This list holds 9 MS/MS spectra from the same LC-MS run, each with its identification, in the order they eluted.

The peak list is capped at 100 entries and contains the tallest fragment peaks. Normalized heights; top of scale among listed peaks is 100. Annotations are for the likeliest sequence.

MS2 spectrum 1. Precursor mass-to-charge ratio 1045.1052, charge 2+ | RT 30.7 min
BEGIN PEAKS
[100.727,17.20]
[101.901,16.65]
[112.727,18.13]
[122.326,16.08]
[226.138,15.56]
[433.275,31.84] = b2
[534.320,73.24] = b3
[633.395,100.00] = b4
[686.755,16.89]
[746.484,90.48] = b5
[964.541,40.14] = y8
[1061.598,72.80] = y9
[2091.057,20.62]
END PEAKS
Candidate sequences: {"[TMTpro]-GATVLPANPPGSAGSGK[TMTpro]": "90%"}

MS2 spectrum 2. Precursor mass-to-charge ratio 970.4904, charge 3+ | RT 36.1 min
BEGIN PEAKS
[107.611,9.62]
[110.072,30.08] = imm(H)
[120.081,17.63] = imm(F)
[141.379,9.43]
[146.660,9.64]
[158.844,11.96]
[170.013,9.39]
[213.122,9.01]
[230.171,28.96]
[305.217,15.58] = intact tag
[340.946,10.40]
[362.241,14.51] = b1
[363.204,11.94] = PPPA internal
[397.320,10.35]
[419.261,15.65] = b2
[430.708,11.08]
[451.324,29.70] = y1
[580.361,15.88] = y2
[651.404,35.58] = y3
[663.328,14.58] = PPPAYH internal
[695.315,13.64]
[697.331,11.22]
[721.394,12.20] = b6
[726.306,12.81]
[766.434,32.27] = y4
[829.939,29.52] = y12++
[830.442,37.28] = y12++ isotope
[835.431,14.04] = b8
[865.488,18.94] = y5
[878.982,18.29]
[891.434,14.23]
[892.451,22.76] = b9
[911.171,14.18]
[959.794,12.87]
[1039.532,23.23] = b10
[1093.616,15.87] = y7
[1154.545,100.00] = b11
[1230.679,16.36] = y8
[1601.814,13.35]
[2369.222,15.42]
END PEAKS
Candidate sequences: {"[TMTpro]-GGSTGGGGGFDPPPAYHEVVDAEK[TMTpro]": "99%"}

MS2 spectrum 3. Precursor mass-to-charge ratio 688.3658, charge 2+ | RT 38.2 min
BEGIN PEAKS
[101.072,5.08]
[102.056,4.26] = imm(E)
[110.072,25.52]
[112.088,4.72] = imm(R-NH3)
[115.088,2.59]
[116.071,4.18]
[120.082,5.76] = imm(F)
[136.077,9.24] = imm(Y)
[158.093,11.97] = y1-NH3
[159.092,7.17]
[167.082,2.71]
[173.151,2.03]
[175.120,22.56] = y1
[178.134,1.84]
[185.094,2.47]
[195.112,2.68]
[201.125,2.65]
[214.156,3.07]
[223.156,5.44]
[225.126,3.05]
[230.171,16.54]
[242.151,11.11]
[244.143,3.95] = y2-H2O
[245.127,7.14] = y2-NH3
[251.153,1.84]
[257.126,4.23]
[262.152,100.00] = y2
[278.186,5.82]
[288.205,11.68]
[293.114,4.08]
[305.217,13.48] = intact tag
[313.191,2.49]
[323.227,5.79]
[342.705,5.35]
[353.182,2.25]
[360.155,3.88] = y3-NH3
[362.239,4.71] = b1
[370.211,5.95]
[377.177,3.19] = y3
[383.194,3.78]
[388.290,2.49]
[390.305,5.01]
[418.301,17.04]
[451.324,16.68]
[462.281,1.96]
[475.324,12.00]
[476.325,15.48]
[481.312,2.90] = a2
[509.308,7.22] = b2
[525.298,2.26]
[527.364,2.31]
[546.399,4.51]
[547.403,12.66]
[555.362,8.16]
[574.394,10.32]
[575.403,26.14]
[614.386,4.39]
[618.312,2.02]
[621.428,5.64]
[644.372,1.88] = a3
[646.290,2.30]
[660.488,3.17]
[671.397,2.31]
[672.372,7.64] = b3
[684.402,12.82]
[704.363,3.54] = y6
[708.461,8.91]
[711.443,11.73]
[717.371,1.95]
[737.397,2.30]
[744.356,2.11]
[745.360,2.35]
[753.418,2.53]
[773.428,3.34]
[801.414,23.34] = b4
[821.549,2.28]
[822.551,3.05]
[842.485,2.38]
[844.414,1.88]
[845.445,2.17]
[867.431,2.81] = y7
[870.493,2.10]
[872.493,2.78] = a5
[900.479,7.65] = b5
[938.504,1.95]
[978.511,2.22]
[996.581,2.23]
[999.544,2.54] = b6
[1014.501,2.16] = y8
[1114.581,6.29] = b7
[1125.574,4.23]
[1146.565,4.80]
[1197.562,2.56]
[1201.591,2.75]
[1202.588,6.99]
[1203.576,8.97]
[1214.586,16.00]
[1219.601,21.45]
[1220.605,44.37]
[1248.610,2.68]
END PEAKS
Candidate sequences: {"[TMTpro]-GFYEVVDSR": "99%"}

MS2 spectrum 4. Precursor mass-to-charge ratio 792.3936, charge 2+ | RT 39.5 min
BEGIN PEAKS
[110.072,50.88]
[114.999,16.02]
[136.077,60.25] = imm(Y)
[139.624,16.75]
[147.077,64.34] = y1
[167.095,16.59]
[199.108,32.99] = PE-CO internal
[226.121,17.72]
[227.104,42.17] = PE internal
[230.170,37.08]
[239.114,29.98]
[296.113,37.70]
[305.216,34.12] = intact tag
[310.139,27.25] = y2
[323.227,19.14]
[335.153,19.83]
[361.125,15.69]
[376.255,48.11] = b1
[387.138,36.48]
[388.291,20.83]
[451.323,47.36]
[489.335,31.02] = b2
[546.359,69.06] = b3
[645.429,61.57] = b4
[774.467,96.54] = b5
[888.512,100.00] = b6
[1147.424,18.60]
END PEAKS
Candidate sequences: {"[TMTpro]-ALGVENPEC[Carbamidomethyl]YQ": "99%"}

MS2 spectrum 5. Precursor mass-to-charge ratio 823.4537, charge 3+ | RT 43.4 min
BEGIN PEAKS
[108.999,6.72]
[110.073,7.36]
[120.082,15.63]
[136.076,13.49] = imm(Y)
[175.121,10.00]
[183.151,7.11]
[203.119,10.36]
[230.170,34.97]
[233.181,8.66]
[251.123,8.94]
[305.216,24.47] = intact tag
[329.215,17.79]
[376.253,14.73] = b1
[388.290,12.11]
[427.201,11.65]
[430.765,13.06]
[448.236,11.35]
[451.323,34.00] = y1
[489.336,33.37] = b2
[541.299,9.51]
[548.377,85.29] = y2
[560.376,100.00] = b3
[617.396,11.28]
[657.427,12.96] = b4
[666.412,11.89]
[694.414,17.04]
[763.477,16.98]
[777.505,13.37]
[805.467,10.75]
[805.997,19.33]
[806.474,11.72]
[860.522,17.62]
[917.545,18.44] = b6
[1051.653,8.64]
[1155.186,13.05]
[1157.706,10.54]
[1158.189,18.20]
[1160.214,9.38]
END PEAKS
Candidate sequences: {"[TMTpro]-AIAPPYSLC[Carbamidomethyl]QTGEDLPK[TMTpro]": "90%"}

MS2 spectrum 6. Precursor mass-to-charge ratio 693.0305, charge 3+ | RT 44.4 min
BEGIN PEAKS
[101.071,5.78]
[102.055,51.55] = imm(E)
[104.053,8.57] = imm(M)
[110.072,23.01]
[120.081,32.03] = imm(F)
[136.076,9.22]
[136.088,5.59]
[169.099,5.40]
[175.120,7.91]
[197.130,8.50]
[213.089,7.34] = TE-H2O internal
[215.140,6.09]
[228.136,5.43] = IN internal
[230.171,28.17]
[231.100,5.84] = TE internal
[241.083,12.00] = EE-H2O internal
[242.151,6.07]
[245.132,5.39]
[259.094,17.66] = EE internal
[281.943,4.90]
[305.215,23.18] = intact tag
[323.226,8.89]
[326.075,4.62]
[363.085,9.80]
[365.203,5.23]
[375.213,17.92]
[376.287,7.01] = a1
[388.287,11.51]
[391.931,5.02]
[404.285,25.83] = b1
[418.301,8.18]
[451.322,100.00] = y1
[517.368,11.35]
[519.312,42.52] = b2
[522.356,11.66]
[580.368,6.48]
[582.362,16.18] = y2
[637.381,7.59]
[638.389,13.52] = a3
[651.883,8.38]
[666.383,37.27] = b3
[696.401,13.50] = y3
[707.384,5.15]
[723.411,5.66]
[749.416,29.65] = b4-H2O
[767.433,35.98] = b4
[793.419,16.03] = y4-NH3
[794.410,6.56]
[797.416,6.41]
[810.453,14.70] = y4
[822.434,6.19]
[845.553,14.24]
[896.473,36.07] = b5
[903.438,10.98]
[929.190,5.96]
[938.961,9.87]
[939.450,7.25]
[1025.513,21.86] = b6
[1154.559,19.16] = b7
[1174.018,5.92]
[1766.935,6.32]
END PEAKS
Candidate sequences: {"[TMTpro]-VDFTEEEINNMK[TMTpro]": "99%"}

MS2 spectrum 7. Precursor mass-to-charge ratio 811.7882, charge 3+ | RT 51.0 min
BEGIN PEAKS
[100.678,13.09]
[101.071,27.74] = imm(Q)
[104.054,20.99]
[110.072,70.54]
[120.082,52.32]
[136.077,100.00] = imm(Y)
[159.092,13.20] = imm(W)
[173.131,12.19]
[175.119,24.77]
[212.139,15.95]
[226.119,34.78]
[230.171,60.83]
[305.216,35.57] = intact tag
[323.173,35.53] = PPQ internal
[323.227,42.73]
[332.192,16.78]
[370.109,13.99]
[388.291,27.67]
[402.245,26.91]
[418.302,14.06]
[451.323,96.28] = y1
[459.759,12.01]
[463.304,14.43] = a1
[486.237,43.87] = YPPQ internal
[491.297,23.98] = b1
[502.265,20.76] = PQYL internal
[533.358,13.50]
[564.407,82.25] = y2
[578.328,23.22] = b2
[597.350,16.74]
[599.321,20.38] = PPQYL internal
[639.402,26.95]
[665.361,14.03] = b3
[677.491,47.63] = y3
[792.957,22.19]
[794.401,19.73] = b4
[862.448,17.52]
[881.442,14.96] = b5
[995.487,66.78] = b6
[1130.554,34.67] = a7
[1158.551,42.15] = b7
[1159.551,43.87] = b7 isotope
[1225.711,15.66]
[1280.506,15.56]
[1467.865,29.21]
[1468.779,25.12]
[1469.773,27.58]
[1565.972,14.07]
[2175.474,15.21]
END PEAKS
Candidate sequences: {"[TMTpro]-WSSESNYPPQYLILK[TMTpro]": "99%"}

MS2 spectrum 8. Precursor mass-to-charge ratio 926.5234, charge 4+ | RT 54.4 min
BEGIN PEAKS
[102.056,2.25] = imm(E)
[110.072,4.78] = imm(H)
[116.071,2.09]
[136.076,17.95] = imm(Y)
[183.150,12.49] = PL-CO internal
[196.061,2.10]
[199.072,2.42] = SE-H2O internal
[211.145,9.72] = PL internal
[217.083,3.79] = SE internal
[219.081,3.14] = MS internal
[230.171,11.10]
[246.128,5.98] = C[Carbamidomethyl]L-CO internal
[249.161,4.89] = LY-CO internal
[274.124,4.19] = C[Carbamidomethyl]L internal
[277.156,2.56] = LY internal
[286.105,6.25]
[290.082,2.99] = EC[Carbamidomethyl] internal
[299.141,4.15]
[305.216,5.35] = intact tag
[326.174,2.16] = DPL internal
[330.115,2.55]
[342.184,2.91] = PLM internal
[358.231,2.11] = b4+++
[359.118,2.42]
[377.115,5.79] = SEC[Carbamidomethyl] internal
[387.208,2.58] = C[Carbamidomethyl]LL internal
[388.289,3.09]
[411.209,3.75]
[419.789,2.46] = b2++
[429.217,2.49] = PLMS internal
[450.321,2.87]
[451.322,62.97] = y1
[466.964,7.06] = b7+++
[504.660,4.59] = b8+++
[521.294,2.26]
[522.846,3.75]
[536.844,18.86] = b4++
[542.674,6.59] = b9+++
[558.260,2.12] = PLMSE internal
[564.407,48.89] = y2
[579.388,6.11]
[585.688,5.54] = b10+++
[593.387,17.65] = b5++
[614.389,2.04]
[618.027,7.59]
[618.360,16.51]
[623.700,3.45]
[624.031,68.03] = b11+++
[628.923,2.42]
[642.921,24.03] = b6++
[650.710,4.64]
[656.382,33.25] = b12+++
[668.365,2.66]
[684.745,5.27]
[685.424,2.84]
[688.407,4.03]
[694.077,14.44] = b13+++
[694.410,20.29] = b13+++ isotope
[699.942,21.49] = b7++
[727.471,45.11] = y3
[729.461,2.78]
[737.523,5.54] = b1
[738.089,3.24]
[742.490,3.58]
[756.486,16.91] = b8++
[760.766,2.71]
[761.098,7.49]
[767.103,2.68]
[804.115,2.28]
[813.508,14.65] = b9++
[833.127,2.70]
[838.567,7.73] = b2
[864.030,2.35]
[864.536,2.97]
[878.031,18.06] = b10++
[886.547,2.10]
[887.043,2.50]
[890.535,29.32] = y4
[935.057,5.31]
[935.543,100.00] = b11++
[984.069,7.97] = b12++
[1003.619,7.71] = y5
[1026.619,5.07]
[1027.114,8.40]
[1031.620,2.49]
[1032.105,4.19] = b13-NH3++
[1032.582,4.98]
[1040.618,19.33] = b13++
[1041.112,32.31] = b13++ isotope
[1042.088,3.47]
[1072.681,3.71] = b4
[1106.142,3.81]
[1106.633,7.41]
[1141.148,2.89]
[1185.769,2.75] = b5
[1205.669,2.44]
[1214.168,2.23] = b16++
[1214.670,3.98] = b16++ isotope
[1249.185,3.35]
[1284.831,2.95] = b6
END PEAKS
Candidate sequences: {"[TMTpro]-K[TMTpro]TPHLVNLNEDPLMSEC[Carbamidomethyl]LLYYIK[TMTpro]": "99%"}

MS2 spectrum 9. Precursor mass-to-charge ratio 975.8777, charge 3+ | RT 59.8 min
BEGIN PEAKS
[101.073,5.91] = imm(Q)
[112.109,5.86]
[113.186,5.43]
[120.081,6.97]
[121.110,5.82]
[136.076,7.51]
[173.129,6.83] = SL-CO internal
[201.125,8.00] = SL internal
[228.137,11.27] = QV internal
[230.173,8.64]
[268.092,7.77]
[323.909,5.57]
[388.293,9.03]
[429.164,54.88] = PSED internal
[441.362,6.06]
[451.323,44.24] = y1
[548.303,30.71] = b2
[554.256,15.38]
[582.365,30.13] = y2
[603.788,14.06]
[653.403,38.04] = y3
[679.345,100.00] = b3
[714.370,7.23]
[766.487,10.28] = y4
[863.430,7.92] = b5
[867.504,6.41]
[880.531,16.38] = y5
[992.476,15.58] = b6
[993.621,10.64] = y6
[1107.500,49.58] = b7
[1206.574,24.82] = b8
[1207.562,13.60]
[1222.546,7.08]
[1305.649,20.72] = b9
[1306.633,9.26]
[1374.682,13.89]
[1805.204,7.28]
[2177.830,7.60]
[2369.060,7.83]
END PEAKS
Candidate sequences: {"[TMTpro]-QDMPSEDVVSLQVSLINLAMK[TMTpro]": "99%"}

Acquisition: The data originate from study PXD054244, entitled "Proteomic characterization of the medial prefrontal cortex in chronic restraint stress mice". Species sampled: Mus musculus. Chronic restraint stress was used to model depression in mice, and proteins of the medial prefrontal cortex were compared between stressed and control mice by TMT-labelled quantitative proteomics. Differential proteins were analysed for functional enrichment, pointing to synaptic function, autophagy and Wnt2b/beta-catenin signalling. The sample: material: medial prefrontal cortex. For digestion, trypsin was used. Spectra were acquired on Orbitrap Fusion Lumos.